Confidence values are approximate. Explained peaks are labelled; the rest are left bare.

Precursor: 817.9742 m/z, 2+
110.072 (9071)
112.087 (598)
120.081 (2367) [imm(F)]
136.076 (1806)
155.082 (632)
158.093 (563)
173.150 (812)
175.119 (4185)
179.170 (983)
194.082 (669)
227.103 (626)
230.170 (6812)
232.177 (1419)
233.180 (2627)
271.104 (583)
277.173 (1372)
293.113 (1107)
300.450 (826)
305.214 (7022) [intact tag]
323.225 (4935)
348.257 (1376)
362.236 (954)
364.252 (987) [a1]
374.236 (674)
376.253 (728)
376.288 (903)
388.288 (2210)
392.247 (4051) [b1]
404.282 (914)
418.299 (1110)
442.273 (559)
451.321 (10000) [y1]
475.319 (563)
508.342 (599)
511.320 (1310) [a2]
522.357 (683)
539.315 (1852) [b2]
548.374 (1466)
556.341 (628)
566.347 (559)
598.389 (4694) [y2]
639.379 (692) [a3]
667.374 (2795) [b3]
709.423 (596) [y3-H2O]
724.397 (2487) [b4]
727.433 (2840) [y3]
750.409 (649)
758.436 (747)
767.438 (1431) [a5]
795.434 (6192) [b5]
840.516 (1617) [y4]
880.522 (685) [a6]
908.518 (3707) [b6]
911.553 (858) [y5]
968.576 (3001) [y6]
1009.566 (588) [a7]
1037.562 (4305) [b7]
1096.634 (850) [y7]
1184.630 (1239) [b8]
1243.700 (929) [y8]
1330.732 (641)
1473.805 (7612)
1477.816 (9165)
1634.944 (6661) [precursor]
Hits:
1. [TMTpro]-SFQGALEFK[TMTpro] | 0.99
Molecular formula: C64[13C]14H121N13[15N]4O20
Calculated monoisotopic mass: 1633.9325 Da
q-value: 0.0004
Protein: ATP-binding cassette sub-family B member 10, mitochondrial (ABCB10, Q9NRK6)
Residues: 487-495
Taxon: Homo sapiens

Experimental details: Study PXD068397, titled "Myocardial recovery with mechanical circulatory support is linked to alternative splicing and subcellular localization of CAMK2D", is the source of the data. Sampled organism(s): Homo sapiens. The study seeks molecular signatures of myocardial recovery (reverse remodeling) after left ventricular assist device support in heart failure. Paired pre- and post-LVAD myocardial samples from responders and non-responders, plus non-failing control hearts, were profiled by RNA-seq and TMT proteomics and phosphoproteomics, with follow-up in rodent cardiomyocytes and engineered heart tissues. Protein cleavage by trypsin. The experiment used Q Exactive HF-X as its mass spectrometer. These are deconvoluted peaks, so an ion of higher charge, the precursor included, can appear at its 1+ m/z.